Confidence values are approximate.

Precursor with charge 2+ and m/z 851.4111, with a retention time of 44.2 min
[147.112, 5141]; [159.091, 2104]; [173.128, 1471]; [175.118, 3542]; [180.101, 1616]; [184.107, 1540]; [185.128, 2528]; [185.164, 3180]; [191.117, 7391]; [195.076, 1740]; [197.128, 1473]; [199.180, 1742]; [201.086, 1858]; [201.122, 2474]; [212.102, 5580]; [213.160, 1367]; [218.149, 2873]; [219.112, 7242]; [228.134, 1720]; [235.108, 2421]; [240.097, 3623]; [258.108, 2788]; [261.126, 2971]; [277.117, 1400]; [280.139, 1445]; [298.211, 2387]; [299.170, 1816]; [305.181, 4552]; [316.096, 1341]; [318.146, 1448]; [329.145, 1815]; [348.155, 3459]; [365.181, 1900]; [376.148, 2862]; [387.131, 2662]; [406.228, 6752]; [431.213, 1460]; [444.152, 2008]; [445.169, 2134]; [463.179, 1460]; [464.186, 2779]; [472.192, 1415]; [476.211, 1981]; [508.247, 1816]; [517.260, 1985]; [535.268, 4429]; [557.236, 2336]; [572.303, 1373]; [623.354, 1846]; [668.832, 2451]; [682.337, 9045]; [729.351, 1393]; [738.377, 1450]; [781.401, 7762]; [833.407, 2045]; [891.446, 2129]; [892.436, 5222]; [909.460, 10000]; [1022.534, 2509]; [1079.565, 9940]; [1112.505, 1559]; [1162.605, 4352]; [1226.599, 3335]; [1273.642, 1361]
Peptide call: FAEQM(+15.99)GIQVFETSAK
P(correct): 99%
Modified residues: oxidation on M5 | Calculated monoisotopic mass: 1700.8080 Da | Error: -0.2 ppm | Share of listed intensity explained: 63% | Bonds covered: 13 of 14 | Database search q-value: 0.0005 | Observed mass: 1700.808 Da | Residues whose order the peaks leave open: F1-A2
Assignments: 147.112 is y(1) | 191.117 is a(2) | 201.086 is AE internal | 201.122 is y(2)-NH3 | 218.149 is y(2) | 219.112 is b(2) | 228.134 is QV internal | 240.097 is EQ-H2O internal | 258.108 is EQ internal | 277.117 is FE internal | 299.170 is GIQ internal | 305.181 is y(3) | 318.146 is M(+15.99)GI internal | 329.145 is AEQ internal | 348.155 is b(3) | 406.228 is y(4) | 476.211 is b(4) | 517.260 is y(5)-H2O | 535.268 is y(5) | 668.832 is y(12)-H2O(2+) | 682.337 is y(6) | 729.351 is b(7)-CH4SO | 781.401 is y(7) | 891.446 is y(8)-H2O | 892.436 is y(8)-NH3 | 909.460 is y(8) | 1022.534 is y(9) | 1079.565 is y(10) | 1162.605 is y(11)-CH4SO | 1226.599 is y(11)

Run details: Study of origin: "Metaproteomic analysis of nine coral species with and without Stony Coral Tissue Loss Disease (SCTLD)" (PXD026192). Recorded for this sample: organism: Meandrina meandrites; material: coral nubbin (tissue with skeleton). The proteins underwent trypsin digestion. Acquisition was done on Orbitrap Fusion Lumos.